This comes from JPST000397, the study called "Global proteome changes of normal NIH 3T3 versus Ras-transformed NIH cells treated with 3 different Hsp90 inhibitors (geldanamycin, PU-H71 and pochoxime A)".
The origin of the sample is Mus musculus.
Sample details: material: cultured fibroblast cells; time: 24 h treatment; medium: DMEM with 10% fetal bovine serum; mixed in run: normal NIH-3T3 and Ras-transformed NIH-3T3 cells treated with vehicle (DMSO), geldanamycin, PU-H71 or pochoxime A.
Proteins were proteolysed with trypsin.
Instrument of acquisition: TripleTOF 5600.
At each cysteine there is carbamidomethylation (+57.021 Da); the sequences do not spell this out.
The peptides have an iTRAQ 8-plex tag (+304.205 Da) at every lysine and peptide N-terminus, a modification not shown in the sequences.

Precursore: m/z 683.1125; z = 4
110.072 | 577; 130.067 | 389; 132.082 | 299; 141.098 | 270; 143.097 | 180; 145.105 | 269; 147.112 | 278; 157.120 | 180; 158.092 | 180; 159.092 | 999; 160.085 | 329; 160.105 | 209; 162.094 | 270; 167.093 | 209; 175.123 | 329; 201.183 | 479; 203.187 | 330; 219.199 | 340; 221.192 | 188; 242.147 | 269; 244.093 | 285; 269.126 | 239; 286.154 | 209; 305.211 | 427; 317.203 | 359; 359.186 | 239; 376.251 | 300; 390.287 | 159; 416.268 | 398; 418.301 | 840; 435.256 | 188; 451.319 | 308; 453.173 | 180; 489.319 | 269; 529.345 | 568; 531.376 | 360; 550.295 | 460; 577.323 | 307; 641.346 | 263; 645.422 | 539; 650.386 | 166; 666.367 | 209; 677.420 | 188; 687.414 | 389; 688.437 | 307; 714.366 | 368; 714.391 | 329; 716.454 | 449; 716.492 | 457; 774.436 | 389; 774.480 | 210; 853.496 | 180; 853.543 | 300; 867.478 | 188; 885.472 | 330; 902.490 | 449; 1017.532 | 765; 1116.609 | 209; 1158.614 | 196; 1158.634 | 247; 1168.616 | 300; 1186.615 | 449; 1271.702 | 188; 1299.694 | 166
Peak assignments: y3 +LQR 416.268 | y4 +L 529.345 | y6 +SA 687.414 | y7 +S 774.436 | y8 +Q 902.490 | y9 +D 1017.532 | y10 +V 1116.609 | b1 +I 418.301 | b2 +L 531.376 | b3 +N 645.422 | b4 +A 716.454 | b7^2 +HMD 550.295 | b8 +S 1186.615 | b9 +L 1299.694 | b10^2 +Q 714.391 | y1-NH3 158.092 | y2-NH3 286.154 | y8-NH3 885.472 | b8-H2O 1168.616 | b9-H2O^2 641.346 | a8 1158.614 | a9 1271.702 | LQ internal 242.147 | DQ internal 244.093 | imm H 110.072 | imm W 159.092 | whole tag 305.211
Best hit: ILNAHMDSLQWVDQSSALLQR [firm, 99%]
Modifications: only the fixed ones | Calculated monoisotopic mass: 2728.4273 Da | Share of listed intensity explained: 53% | Cleavages seen: 15 of 20 | Organism: Mus musculus | Measured neutral mass: 2728.421 Da